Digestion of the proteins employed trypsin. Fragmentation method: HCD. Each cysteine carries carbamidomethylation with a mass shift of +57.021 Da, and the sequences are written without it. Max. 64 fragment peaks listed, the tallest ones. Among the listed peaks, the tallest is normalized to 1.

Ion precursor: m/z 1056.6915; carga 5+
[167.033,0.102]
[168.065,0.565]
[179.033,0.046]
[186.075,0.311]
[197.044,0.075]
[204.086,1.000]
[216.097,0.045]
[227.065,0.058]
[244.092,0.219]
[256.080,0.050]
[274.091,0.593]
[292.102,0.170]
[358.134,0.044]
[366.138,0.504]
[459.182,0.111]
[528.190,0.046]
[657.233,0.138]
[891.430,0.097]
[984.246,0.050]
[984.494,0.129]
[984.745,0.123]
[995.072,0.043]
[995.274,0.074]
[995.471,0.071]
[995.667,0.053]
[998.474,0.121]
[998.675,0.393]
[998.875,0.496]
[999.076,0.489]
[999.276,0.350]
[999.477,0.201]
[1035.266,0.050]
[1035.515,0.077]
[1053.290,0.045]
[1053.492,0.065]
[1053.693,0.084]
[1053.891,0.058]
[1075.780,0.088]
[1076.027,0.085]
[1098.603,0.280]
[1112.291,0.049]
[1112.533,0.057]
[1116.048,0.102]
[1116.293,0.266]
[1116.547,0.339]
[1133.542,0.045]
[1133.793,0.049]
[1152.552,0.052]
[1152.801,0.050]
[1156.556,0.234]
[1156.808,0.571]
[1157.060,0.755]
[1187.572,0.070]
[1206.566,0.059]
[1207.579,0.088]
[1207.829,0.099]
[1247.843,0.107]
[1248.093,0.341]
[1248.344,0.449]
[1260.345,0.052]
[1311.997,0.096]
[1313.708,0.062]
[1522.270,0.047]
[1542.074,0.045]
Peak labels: none
Best hit: none found
Measured neutral mass: 5278.421 Da